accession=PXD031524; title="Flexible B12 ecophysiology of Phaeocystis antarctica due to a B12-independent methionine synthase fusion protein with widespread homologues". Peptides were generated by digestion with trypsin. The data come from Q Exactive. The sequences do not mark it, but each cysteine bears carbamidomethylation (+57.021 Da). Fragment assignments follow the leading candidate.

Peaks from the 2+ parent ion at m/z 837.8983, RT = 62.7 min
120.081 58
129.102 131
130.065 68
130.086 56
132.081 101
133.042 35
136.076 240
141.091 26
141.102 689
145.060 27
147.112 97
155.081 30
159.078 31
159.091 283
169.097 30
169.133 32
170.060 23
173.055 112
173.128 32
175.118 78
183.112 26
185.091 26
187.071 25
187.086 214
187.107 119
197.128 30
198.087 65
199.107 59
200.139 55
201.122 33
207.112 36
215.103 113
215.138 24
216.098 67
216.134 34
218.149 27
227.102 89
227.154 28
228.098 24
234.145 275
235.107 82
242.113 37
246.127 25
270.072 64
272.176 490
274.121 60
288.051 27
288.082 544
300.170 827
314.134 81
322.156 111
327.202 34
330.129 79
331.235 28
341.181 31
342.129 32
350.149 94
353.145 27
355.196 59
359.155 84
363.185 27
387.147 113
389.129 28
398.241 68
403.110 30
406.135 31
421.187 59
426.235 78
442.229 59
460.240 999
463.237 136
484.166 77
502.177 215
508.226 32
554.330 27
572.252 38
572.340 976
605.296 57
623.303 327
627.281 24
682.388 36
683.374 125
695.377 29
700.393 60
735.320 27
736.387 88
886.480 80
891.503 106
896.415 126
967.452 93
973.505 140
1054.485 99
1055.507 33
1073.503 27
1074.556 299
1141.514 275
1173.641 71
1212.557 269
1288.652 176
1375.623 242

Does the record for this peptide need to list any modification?
No modification to report.

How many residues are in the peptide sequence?
Its length is 16 residues.

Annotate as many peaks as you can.
m/z 129.102: y1-H2O
m/z 130.086: y1-NH3
m/z 145.060: a2
m/z 147.112: y1
m/z 159.091: imm W
m/z 173.055: b2
m/z 200.139: y2-H2O
m/z 201.122: y2-NH3
m/z 218.149: y2
m/z 242.113: internal-PGS
m/z 270.072: b3-H2O
m/z 288.082: b3
m/z 330.129: internal-DVD
m/z 331.235: y3
m/z 355.196: internal-PGSL
m/z 359.155: a4
m/z 387.147: b4
m/z 426.235: internal-PGSLA
m/z 484.166: b5-H2O
m/z 502.177: b5
m/z 554.330: y6-H2O
m/z 572.340: y6
m/z 682.388: y7-H2O
m/z 683.374: y7-NH3
m/z 700.393: y7
m/z 886.480: y8
m/z 973.505: y9
m/z 1074.556: y10
m/z 1288.652: y12

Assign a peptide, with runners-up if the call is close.
DGDVDVTSWQPGSLAK (confidence 90%)